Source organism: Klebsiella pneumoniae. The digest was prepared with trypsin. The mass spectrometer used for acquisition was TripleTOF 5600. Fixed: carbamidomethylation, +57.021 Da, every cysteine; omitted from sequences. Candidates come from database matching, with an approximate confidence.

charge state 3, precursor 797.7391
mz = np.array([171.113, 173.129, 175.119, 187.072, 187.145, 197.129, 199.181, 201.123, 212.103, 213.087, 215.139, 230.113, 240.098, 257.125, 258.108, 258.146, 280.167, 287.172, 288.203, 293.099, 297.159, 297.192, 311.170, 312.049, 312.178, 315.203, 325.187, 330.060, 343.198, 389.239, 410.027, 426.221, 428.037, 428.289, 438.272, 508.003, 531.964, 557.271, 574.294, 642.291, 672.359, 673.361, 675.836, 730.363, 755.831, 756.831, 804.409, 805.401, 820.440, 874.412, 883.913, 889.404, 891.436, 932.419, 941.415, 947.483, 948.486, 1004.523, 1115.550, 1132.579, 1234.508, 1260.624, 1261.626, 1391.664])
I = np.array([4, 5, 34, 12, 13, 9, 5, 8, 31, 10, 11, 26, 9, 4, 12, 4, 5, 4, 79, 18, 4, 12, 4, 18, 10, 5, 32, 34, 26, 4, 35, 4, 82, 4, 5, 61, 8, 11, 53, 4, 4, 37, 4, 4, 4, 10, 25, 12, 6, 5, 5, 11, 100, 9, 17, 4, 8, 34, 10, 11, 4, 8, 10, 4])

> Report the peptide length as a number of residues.
The peptide is 23 residues long.

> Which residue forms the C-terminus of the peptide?
Arginine (R).

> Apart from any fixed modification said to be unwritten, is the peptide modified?
No, there is none to report.

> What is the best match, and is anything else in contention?
GATLIGSGIETMQQISMVGNDLR
Estimated probability: 99%

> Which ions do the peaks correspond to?
internal IG at 171.113, internal IS-28 at 173.129, y1 at 175.119, internal TL-28 at 187.145, internal TL-18 at 197.129, internal IS at 201.123, b3-18 at 212.103, internal TL at 215.139, b3 at 230.113, internal QQ at 257.125, internal IGS at 258.146, y2 at 288.203, a4 at 315.203, b4-18 at 325.187, b4 at 343.198, b5-18 at 438.272, y5-17 at 557.271, y5 at 574.294, y6 at 673.361, y7 at 804.409, y8-17 at 874.412, y8 at 891.436, y9 at 1004.523, y10-17 at 1115.550, y10 at 1132.579

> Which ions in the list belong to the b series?
b3 and b4.

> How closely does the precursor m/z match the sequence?
The calculated m/z equals 797.7384; accordingly, the error equals +0.9 ppm.